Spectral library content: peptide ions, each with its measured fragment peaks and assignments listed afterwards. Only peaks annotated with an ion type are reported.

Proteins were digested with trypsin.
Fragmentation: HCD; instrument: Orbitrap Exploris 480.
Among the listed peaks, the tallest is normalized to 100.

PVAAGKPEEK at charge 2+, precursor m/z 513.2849
[829.442, 100] "y8"
[169.134, 96] "a2"
[197.129, 48] "b2"
[502.251, 29] "y4"
[129.102, 26] "y1-H2O"
[758.404, 25] "y7"
[268.166, 21] "b3"
[687.369, 18] "y6"
[928.509, 17] "y9"
[147.113, 13] "y1"
[276.156, 10] "y2"
[143.118, 9] "int VA-CO"
[415.225, 9] "y8++"
[186.123, 8] "int GK"
[339.203, 8] "b4"
[258.145, 6] "y2-H2O"
[171.114, 6] "int VA"
[811.433, 5] "y8-H2O"
[464.761, 5] "y9++"
[750.421, 5] "b8"
[130.086, 5] "y1-NH3"
[102.055, 4] "imm(E)"
[879.458, 4] "b9"
[524.321, 3] "b6"
[311.208, 3] "a4"
[484.242, 3] "y4-H2O"
Probability: 99%